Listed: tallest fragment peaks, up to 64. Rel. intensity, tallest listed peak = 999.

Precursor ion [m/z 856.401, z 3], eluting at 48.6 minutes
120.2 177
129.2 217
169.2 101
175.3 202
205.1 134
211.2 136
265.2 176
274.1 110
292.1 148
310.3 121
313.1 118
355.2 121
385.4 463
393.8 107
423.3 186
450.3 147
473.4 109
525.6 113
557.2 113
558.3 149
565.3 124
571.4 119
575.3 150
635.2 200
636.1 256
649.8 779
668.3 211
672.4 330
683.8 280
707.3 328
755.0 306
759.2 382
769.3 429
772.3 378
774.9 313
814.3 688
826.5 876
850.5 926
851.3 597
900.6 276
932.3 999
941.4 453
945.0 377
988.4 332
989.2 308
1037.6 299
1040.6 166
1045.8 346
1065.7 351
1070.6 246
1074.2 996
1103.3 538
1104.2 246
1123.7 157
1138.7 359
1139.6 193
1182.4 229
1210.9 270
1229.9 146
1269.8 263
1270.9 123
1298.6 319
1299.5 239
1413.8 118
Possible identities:
1. FGSADNIAHLKDPMEDGPPEEAAR [0.99]
Monoisotopic mass: 2566.1758 Da
Explained intensity: 61%
Bonds covered: 18 of 23
From protein: Transmembrane and coiled-coil domains protein 2 (Tmcc2, Q80W04)
Position in protein: 433-456
Observed mass: 2566.181 Da
Order not fixed by the main ion series: A8-K11, E20-A22
Identified fragments:
m/z 932.3: y(17)^2
m/z 850.5: p-H2O^3
m/z 826.5: y(8)
m/z 649.8: y(12)^2
m/z 814.3: b(15)^2
m/z 1103.3: y(20)^2
m/z 385.4: y(7)^2
m/z 941.4: y(9)
m/z 769.3: y(7)
m/z 1138.7: y(21)^2
m/z 1045.8: y(19)^2
m/z 988.4: y(18)^2
m/z 672.4: y(6)
m/z 707.3: y(13)^2
m/z 1298.6: y(12)
m/z 774.9: b(22)^3
m/z 683.8: b(13)^2
m/z 1210.9: y(23)^2
m/z 1269.8: b(12)
m/z 1070.6: y(10)
m/z 1299.5: y(12)+i
m/z 1182.4: y(22)^2
m/z 175.3: y(1)
m/z 635.2: b(12)^2
m/z 120.2: imm(F)
m/z 575.3: y(5)
m/z 558.3: y(5)-NH3
m/z 292.1: b(3)
m/z 450.3: a(5) or b(13)-H2O^3
m/z 205.1: b(2)
m/z 1270.9: b(12)+i
m/z 1413.8: y(13)
m/z 274.1: b(3)-H2O

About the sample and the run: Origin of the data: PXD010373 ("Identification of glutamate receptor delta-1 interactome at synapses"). The material is from Mus musculus. Sample conditions: strain: Swiss; material: brain synaptic membrane fraction; time: postnatal day 15; extract: immunoprecipitation, on-bead tryptic digest. Proteins were subjected to digestion with trypsin. Acquisition details: instrument Orbitrap Fusion Lumos, fragmentation HCD. Low-resolution MS/MS; allow 0.5 m/z on fragment masses.